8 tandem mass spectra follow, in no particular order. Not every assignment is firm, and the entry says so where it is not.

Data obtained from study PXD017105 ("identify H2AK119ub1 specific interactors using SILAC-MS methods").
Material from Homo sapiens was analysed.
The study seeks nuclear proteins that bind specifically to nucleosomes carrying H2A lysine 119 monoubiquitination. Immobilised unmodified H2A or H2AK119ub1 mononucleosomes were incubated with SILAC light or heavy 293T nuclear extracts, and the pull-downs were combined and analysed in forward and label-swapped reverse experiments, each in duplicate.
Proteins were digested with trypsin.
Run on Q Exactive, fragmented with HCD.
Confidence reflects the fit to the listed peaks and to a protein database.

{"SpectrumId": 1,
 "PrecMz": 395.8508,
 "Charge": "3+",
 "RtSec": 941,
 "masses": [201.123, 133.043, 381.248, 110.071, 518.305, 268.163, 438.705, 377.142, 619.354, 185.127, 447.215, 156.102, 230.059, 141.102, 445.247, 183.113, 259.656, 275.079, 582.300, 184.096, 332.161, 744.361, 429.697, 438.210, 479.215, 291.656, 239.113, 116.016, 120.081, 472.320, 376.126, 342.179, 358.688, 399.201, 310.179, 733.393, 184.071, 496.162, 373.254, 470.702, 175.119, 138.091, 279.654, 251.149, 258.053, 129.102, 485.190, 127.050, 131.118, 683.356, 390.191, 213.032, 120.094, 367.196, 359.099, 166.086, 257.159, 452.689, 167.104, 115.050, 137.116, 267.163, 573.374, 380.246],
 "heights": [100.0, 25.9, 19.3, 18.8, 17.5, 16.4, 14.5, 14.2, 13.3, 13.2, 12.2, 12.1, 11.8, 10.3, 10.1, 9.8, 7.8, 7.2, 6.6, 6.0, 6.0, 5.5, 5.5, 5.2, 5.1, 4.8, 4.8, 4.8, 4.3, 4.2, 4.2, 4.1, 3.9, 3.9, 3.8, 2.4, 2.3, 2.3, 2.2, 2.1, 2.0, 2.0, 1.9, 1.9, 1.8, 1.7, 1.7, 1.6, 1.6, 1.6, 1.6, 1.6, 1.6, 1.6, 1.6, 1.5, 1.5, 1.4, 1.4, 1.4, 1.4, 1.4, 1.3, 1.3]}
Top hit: DLC[Carbamidomethyl]NTHLM[Oxidation]R[Label:13C(6)15N(4)] - high, 99%
Backbone bonds with an ion: 7 of 8
Organism: Homo sapiens
Order not shown by the fragments: D1-L2
What each peak is: 201.123: a2, 133.043: immonium C(cam), 381.248: y3-CH4SO, 110.071: immonium H, 518.305: y4-CH4SO, 268.163: y2-CH4SO, 619.354: y5-CH4SO, 185.127: y1, 447.215: y7-CH4SO++, 445.247: y3, 259.656: y4-CH4SO++, 582.300: y4, 332.161: y2, 479.215: y7++, 291.656: y4++, 376.126: internal-C[Carbamidomethyl]NT, 342.179: y5++, 399.201: y6++, 310.179: y5-CH4SO++, 733.393: y6-CH4SO, 470.702: y7-NH3++, 683.356: y5, 390.191: y6-H2O++

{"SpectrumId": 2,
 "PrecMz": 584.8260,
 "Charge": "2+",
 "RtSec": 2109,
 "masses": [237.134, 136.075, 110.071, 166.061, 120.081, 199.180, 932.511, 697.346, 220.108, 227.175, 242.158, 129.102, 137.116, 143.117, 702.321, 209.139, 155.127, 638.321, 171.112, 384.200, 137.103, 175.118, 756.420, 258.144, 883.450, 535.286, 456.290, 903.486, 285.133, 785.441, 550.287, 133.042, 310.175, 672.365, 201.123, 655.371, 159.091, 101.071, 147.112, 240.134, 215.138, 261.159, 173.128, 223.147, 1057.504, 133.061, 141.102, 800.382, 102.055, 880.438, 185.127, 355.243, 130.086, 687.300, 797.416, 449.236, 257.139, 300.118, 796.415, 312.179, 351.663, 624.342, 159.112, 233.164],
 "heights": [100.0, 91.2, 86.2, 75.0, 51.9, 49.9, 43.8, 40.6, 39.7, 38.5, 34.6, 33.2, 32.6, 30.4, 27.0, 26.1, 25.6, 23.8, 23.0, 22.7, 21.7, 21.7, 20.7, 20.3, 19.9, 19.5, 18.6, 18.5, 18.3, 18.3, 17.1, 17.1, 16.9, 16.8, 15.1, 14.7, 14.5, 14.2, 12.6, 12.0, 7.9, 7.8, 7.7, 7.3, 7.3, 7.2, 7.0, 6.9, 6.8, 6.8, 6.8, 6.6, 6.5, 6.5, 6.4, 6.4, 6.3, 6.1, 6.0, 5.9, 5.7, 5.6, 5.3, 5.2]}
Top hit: VHFITDTLSK[Label:13C(6)15N(2)] - high, 99%
Backbone bonds with an ion: 8 of 9
Organism: Homo sapiens
Order not shown by the fragments: T5-D6
What each peak is: 237.134: b2, 110.071: immonium H, 120.081: immonium F, 932.511: y8, 242.158: y2, 137.116: y1-H2O, 209.139: a2, 155.127: y1, 384.200: b3, 535.286: y9++, 456.290: y4, 785.441: y7, 672.365: y6, 355.243: y3

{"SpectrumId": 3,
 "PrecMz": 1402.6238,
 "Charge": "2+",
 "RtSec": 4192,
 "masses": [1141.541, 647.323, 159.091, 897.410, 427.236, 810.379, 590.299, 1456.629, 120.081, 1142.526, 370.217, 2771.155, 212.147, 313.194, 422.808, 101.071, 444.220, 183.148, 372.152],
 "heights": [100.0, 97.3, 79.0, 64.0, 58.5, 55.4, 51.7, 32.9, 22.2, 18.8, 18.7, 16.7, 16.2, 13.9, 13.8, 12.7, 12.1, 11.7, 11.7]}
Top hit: IGWSLDSC[Carbamidomethyl]STQLGEEPFSYGYGGTGK[Label:13C(6)15N(2)] - fairly high, 90%
Backbone bonds with an ion: 11 of 25
Organism: Homo sapiens
Order not shown by the fragments: I1-S4, L5-L12, G13-E15, P16-F17, G25-K26
What each peak is: 1141.541: y11, 647.323: y7, 159.091: immonium W, 897.410: y9, 427.236: y5, 810.379: y8, 590.299: y6, 1456.629: y14, 120.081: immonium F, 370.217: y4, 212.147: y2, 313.194: y3, 101.071: immonium Q, 444.220: b4

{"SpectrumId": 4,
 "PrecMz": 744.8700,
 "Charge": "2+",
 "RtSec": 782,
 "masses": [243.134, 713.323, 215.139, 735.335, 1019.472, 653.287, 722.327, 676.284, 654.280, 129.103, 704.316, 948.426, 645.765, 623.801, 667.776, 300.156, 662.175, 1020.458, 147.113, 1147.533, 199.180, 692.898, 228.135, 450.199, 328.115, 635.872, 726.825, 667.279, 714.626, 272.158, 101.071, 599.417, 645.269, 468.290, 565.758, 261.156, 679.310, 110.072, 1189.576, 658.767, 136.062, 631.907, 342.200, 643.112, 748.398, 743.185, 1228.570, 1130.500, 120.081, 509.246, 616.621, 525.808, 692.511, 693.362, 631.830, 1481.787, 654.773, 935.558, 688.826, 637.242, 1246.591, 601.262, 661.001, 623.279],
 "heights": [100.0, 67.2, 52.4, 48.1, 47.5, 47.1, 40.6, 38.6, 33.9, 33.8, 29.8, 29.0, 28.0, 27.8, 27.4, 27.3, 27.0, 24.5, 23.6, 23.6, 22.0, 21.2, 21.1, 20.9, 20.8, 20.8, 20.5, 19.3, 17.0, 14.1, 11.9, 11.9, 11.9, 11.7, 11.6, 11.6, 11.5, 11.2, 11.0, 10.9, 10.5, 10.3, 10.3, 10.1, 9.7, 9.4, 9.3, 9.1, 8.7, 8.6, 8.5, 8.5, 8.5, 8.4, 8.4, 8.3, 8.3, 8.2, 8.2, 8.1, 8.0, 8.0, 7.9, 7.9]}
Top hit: LEVQATD[Carbamidomethyl]REENK - very low, 25%; alternatively LEVQATDRE[Carbamidomethyl]ENK - very low, 20%; alternatively LEVQATDREE[Carbamidomethyl]NK - very low, 20%; alternatively something unlisted - very low, 35%
What each peak is (top candidate): 243.134: b2, 215.139: a2, 1019.472: y8, 129.103: y1-H2O, 948.426: y7, 623.801: y10++, 147.113: y1, 1147.533: y9, 101.071: immonium Q, 565.758: y9-NH3++, 261.156: y2, 679.310: y11-H2O++, 342.200: b3, 1228.570: b10, 1130.500: y9-NH3, 1246.591: y10

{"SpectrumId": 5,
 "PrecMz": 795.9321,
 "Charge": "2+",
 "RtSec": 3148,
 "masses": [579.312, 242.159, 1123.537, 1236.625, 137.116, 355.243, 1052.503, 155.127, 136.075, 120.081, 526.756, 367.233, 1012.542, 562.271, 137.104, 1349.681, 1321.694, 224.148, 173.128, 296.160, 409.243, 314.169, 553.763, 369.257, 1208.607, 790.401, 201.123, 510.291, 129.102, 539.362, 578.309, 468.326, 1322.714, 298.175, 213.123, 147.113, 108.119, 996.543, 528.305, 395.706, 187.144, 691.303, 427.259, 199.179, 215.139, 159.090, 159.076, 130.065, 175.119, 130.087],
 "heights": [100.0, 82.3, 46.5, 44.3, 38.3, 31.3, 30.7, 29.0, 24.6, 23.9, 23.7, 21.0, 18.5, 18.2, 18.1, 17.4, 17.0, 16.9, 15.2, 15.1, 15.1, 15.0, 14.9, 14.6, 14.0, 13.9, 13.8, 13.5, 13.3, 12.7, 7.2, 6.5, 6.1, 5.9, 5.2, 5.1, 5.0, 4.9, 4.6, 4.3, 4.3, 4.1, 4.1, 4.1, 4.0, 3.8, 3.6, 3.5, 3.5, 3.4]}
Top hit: SLR[Label:13C(6)15N(4)]PDPNFDALISK[Label:13C(6)15N(2)] - high, 99%
Backbone bonds with an ion: 9 of 13
Order not shown by the fragments: S1-L2, P4-D5, P6-N7, F8-D9
What each peak is: 579.312: b5, 242.159: y2, 1123.537: b10, 1236.625: b11, 137.116: y1-H2O, 355.243: y3, 1052.503: b9, 155.127: y1, 120.081: immonium F, 526.756: b9++, 367.233: b3, 1012.542: y9, 562.271: b10++, 224.148: y2-H2O, 173.128: a2, 553.763: b10-NH3++, 790.401: b7, 201.123: b2, 539.362: y5, 468.326: y4, 395.706: b7++

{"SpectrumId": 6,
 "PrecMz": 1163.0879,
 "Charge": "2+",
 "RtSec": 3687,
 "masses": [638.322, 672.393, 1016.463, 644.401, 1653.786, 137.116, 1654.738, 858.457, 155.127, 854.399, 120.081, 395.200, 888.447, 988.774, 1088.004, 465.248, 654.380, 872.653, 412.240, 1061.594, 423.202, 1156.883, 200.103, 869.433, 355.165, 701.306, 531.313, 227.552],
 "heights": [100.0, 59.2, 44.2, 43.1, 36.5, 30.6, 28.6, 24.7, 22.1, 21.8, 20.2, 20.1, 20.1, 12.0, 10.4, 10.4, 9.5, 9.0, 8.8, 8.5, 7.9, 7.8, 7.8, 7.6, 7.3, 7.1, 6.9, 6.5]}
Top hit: K[Label:13C(6)15N(2)]AGFFLPPDEYVVTDPEQEK[Label:13C(6)15N(2)] - fairly high, 90%
Backbone bonds with an ion: 5 of 19
Organism: Homo sapiens
Order not shown by the fragments: K1-F4, F5-L6, P7-V13, T14-D15, P16-E19
What each peak is: 638.322: y5, 672.393: b6, 644.401: a6, 1653.786: y14, 137.116: y1-H2O, 155.127: y1, 854.399: y7, 120.081: immonium F, 395.200: y3-NH3, 465.248: internal-GFFL, 654.380: b6-H2O, 412.240: b4, 423.202: internal-AGFF

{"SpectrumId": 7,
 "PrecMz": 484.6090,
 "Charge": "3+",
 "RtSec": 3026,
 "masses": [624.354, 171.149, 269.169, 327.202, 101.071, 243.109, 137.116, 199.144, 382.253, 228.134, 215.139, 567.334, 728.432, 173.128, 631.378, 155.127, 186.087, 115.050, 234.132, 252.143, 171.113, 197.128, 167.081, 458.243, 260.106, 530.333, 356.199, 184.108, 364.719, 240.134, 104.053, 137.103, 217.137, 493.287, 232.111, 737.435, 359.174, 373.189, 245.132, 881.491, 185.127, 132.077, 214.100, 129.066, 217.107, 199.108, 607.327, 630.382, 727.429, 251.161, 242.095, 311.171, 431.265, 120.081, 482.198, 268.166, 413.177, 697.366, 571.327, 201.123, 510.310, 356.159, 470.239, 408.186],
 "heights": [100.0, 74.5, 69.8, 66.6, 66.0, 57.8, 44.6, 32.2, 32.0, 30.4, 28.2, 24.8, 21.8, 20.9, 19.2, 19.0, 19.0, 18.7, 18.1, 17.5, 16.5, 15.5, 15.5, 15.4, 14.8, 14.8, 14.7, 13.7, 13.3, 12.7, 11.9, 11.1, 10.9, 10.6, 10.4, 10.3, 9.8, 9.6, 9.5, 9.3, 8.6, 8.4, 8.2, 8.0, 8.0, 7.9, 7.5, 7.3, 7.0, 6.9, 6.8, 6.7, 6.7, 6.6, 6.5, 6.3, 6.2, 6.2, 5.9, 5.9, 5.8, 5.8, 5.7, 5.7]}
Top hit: VVQMLGSLGGQINK[Label:13C(6)15N(2)] - high, 99%
Backbone bonds with an ion: 11 of 13
Organism: Homo sapiens
Order not shown by the fragments: G6-S7
What each peak is: 624.354: y6, 171.149: a2, 269.169: y2, 327.202: b3, 101.071: immonium Q, 243.109: internal-GGQ, 137.116: y1-H2O, 199.144: b2, 382.253: y3, 228.134: internal-VQ, 567.334: y5, 173.128: internal-SL-CO, 155.127: y1, 186.087: internal-GQ, 115.050: internal-GG, 252.143: y2-NH3, 171.113: internal-LG, 458.243: b4, 260.106: internal-QM, 104.053: immonium M, 217.137: internal-ML-CO, 493.287: y4-NH3, 232.111: internal-QM-CO, 737.435: y7, 359.174: internal-VQM, 373.189: internal-QML, 245.132: internal-ML, 881.491: y9, 607.327: y6-NH3, 251.161: y2-H2O, 697.366: b7-H2O, 571.327: b5, 201.123: internal-SL, 510.310: y4

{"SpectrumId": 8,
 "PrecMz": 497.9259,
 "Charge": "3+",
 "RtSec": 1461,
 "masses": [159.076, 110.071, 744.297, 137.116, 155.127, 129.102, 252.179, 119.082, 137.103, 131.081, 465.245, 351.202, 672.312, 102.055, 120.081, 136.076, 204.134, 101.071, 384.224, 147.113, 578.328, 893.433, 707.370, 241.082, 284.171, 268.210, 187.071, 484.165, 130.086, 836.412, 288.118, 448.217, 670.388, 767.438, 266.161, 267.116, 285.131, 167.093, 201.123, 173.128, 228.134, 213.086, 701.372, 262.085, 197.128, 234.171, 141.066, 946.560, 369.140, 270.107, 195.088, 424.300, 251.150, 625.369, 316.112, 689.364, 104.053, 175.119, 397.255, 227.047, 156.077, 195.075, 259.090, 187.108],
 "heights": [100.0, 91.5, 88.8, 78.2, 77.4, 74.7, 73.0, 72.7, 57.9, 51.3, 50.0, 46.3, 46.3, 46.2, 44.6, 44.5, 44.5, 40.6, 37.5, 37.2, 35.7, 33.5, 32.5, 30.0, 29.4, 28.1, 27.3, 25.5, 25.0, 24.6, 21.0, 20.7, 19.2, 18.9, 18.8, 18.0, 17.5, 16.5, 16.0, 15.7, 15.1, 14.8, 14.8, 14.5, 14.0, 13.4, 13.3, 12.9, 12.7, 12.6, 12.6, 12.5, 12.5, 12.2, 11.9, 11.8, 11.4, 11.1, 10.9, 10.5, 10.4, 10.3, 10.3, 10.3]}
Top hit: TC[Carbamidomethyl]FHGHSLQGVLK[Label:13C(6)15N(2)] - medium, 65%; alternatively something unlisted - very low, 35%
What each peak is: 110.071: immonium H, 137.116: y1-H2O, 155.127: y1, 120.081: immonium F, 101.071: immonium Q, 268.210: y2, 262.085: b2, 946.560: y9, 424.300: y4